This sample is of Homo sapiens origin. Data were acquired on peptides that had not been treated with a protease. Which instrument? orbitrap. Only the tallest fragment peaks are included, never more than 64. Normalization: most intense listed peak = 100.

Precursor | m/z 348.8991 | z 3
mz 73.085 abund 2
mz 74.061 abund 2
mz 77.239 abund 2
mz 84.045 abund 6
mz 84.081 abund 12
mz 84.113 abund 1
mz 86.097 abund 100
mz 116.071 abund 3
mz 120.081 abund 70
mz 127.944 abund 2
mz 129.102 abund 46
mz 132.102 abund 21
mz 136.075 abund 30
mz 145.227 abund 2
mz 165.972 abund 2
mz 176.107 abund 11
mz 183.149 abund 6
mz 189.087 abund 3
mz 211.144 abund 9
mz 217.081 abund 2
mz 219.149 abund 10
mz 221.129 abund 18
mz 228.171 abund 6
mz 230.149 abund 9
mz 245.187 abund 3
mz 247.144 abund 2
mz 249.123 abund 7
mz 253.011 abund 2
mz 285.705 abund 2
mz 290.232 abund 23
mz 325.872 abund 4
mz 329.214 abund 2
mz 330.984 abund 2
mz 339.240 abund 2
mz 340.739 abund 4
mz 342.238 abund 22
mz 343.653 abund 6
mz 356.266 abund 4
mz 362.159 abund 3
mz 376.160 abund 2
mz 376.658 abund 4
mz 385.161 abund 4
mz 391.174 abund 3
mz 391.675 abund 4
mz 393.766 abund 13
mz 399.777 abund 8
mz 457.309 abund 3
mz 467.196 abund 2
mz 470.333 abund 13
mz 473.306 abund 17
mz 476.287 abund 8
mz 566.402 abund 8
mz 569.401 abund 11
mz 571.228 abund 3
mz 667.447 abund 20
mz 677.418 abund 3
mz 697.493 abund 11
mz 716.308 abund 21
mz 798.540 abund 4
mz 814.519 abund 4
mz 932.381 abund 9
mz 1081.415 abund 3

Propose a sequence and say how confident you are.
{"VFTKVKPLL": "99%"}

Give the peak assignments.
imm. T 74.061, imm. K-17 84.081, imm. L/I 86.097, imm. F 120.081, y1 132.102, PL-28 internal 183.149, PL internal 211.144, a2 219.149, FT-28 internal 221.129, KV internal 228.171, TK internal 230.149, y2 245.187, b2 247.144, FT internal 249.123, KPL internal 339.240, y6-17^2 340.739, y3 342.238, KVK internal 356.266, y7^2 399.777, y4 470.333, y8^2 473.306, b4 476.287, y5 569.401, y6 697.493, y7 798.540

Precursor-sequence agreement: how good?
Calculated m/z: 348.8987; error: +1.1 ppm.

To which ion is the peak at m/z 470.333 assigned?
The m/z 470.333 peak is y4, meaning the last 4 residues (KPLL), charge 1+.

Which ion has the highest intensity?
m/z 86.097 is identified as imm. L/I, representing the immonium ion of leucine or isoleucine.

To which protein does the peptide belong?
Myosin-10 (MYH10, P35580), residues 837 to 845.